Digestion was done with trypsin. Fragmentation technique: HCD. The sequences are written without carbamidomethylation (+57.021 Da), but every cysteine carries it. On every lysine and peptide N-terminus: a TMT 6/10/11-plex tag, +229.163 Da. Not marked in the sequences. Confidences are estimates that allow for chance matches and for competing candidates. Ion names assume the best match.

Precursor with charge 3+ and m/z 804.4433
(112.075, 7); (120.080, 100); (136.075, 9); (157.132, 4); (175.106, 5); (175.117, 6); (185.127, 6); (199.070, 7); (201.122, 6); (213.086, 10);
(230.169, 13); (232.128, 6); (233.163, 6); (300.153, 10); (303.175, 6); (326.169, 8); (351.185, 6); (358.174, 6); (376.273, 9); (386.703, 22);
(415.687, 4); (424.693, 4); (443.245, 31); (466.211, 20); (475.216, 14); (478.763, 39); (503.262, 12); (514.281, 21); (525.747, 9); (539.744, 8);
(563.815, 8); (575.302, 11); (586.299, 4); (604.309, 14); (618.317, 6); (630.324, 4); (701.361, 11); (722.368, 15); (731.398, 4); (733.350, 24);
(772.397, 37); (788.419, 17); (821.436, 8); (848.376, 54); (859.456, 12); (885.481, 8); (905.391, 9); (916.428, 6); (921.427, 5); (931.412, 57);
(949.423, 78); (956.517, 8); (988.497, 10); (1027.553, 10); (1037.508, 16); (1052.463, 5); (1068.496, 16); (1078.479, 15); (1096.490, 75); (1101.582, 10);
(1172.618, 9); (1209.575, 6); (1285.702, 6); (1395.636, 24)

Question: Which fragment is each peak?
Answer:
175.117 y(1) +R
303.175 y(2) +Q
618.317 y(5) +SVE
731.398 y(6) +L
788.419 y(7) +G
859.456 y(8) +A
988.497 y(9) +E
1101.582 y(10) +L
1172.618 y(11) +A
1285.702 y(12) +L
630.324 b(4)
701.361 b(5) +A
772.397 b(6) +A
885.481 b(7) +L
956.517 b(8) +A
1027.553 b(9) +A
230.169 whole tag

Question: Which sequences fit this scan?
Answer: EAAEAALAAVLALEAGLSVEQR
Posterior probability: 99%

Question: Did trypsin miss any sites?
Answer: No site was missed.

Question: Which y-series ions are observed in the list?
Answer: y1, y2, y5, y6, y7, y8, y9, y10, y11 and y12.

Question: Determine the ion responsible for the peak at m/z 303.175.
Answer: m/z: 303.175 | Ion: y(2) | Description: the last 2 residues (QR), charge 1+